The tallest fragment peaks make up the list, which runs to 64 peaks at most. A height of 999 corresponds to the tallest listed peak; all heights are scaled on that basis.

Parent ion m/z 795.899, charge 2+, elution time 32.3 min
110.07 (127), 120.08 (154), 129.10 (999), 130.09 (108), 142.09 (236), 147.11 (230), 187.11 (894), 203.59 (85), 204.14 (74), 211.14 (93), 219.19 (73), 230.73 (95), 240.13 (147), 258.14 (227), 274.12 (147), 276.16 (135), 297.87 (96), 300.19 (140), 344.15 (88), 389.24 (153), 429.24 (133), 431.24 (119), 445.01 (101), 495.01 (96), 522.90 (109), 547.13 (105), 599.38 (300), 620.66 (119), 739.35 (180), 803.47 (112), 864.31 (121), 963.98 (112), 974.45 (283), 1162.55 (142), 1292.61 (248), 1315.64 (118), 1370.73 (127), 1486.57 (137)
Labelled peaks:
- y1+, 147.11
- y2+, 276.16
- y3+, 389.24
- y5+, 599.38
- y11++, 739.35
- b2+, 300.19
- b3+, 429.24
- b10+, 1315.64
- y1-H2O+, 129.10
- y1-NH3+, 130.09
- y2-H2O+, 258.14
Matches:
1. LK[+58.0055]EC[+57.0215]C[+57.0215]DKPLLEK, 75%
2. anything else, 25%
Neutral mass: 1589.783 Da

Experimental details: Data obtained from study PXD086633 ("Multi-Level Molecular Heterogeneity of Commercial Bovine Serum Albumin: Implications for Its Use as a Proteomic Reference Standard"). Sample from Bos taurus. Recorded for this sample: material: commercial serum albumin preparation; commercial source: VWR; extract: reduced, carbamidomethylated, trypsin digest. Proteins were digested with trypsin. Acquisition details: instrument Q Exactive, fragmentation HCD.